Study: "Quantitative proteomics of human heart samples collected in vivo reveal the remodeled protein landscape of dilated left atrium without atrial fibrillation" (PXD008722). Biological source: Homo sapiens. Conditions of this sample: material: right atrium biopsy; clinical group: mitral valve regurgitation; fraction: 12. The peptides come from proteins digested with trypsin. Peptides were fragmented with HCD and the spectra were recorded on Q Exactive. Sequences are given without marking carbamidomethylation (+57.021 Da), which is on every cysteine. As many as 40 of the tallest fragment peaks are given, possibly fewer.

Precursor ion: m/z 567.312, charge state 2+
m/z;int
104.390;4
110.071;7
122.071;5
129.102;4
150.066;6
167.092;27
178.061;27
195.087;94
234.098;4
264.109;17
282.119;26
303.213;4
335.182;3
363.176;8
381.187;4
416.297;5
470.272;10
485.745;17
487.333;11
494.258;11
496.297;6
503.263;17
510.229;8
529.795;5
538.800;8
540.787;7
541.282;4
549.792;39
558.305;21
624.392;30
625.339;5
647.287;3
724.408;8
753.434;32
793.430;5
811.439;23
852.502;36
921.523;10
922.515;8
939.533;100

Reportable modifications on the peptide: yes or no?
Negative.

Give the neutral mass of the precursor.
Take the m/z, subtract 1.00728, multiply what remains by 2, and you get 1132.609 Da.

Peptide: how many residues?
10 residues long.

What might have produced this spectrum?
GHSVEHALRK (high, 99%)

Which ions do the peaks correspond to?
303.21 -> y2 +RK, 416.30 -> y3 +L, 487.33 -> y4 +A, 624.39 -> y5 +H, 753.43 -> y6 +E, 852.50 -> y7 +V, 939.53 -> y8 +S, 470.27 -> y8(2+), 538.80 -> y9(2+) +H, 195.09 -> b2 +GH, 282.12 -> b3 +S, 381.19 -> b4 +V, 510.23 -> b5 +E, 647.29 -> b6 +H, 494.26 -> b9(2+) +ALR, 129.10 -> y1-H2O, 921.52 -> y8-H2O, 922.52 -> y8-NH3, 529.80 -> y9-H2O(2+), 264.11 -> b3-H2O, 363.18 -> b4-H2O, 485.75 -> b9-NH3(2+), 167.09 -> a2, 558.31 -> p-H2O(2+), 110.07 -> immonium H

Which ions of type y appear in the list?
y2, y3, y4, y5, y6, y7, y8 and y9.

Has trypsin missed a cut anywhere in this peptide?
1 left uncut: after R9.